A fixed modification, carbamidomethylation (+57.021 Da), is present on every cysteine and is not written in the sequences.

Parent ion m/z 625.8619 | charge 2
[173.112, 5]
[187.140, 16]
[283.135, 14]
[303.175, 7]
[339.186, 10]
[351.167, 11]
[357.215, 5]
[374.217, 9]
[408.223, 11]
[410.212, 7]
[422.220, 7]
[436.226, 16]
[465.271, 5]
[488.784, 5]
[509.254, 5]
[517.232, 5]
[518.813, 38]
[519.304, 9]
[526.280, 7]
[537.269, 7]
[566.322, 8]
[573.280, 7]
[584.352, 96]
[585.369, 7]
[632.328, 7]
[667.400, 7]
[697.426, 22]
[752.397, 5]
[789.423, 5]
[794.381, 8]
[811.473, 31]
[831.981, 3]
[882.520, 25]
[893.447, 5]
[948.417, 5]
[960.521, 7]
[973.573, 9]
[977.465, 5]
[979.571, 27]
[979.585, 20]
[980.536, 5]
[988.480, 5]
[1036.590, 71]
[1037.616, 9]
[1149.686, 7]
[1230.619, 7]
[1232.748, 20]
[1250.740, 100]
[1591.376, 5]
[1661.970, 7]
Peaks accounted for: y2 +QR (303.175) | y3 +A (374.217) | y5 +PL (584.352) | y6 +L (697.426) | y7 +N (811.473) | y8 +A (882.520) | y9 +P (979.571) | y10 +G (1036.590) | y11 +L (1149.686) | b6-17 (537.269)
Possible identities:
* TLGPANLPLAQR (0.99)
Formula: C55H95N17O16
Mass error: -4.0 ppm
Matched intensity: 41%
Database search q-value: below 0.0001
Protein's organism: Mus musculus
Order taken from the database: P8-L9, Q11-R12

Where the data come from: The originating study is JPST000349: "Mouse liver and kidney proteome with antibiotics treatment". Species of origin: Mus musculus. Digestion enzyme: trypsin. Measurements were performed with TripleTOF 5600 as the instrument.